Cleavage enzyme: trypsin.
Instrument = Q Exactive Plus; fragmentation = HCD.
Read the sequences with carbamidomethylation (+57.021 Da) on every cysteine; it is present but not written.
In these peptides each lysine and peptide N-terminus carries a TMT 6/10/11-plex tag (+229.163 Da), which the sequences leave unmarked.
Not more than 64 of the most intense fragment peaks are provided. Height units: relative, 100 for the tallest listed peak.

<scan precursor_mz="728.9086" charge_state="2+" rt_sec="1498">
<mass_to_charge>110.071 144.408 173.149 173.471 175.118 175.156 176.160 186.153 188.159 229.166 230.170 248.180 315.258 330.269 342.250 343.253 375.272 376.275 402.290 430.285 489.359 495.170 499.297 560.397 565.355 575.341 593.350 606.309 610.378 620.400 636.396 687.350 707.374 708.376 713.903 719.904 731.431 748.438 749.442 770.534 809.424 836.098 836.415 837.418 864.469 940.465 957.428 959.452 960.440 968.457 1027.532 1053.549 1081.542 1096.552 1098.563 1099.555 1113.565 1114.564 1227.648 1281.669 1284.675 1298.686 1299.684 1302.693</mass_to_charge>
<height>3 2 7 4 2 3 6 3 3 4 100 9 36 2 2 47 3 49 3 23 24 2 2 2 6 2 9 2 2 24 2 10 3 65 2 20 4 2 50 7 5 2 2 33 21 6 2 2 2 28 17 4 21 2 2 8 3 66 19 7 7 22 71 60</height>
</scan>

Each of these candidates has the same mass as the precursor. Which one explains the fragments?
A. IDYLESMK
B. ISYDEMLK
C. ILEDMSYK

Select B (ISYDEMLK). The number of matched b and y ions is 4 for A, 14 for B and 4 for C.

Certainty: 0.99
Peak labels:
- 376.275: y1
- 489.359: y2
- 620.400: y3
- 749.442: y4
- 864.469: y5
- 1027.532: y6
- 1114.564: y7
- 343.253: b1
- 430.285: b2
- 593.350: b3
- 708.376: b4
- 837.418: b5
- 968.457: b6
- 1081.542: b7
- 731.431: y4-H2O
- 1096.552: y7-H2O
- 575.341: b3-H2O
- 315.258: a1
- 402.290: a2
- 565.355: a3
- 809.424: a5
- 940.465: a6
- 1053.549: a7
- 719.904: parent-H2O^2+
- 495.170: internal-SYDE
- 230.170: cleaved tag